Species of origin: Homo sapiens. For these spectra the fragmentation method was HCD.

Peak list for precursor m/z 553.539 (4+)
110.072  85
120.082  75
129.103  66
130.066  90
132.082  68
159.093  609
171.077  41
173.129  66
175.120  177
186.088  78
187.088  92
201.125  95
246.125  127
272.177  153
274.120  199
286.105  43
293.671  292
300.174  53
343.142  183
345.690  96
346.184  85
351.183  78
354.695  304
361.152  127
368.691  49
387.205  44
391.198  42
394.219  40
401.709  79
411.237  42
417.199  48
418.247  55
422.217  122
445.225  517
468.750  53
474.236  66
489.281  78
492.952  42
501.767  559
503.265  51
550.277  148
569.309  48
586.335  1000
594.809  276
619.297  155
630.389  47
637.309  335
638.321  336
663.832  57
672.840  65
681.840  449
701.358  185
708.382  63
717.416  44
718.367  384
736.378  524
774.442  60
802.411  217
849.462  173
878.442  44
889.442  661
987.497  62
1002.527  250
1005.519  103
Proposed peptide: ANVHQSVISSWLSTDPAKDR (99%)
Mods: none | Calculated monoisotopic mass: 2210.1080 Da | Explained intensity: 87% | Source protein: Nucleoporin Nup43 (NUP43, Q8NFH3) | Taxon: Homo sapiens | Neutral mass: 2210.127 Da | Stretches of unproven order: A1-N2, V3-H4, K18-D19
Annotated peaks:
110.072  85 Imm-H
120.082  75 ?
129.103  66 ?
130.066  90 ?
132.082  68 ?
159.093  609 Imm-W
171.077  41 ?
173.129  66 int. IS-CO
175.120  177 y1
186.088  78 b2
187.088  92 ?
201.125  95 int. IS
246.125  127 int. SW-CO
272.177  153 int. WL-CO
274.120  199 int. SW
286.105  43 ?
293.671  292 y5 2+
300.174  53 int. WL
343.142  183 int. SSW-H2O
345.690  96 ?
346.184  85 ?
351.183  78 y6 2+
354.695  304 ?
361.152  127 int. SSW
368.691  49 b7 2+
387.205  44 int. SWL
391.198  42 ?
394.219  40 a4
401.709  79 y7 2+
411.237  42 ?
417.199  48 int. LSTD
418.247  55 y3
422.217  122 b4
445.225  517 y8 2+
468.750  53 b9 2+
474.236  66 int. ISSW
489.281  78 y4
492.952  42 ?
501.767  559 y9 2+
503.265  51 b10-H2O 2+
550.277  148 b5
569.309  48 y5-NH3
586.335  1000 y5
594.809  276 y10 2+
619.297  155 b6-H2O
630.389  47 ?
637.309  335 b6
638.321  336 y11 2+
663.832  57 ?
672.840  65 y12-H2O 2+
681.840  449 y12 2+
701.358  185 y6
708.382  63 a7
717.416  44 ?
718.367  384 b7-H2O
736.378  524 b7
774.442  60 ?
802.411  217 y7
849.462  173 b8
878.442  44 ?
889.442  661 y8
987.497  62 ?
1002.527  250 y9
1005.519  103 b10-H2O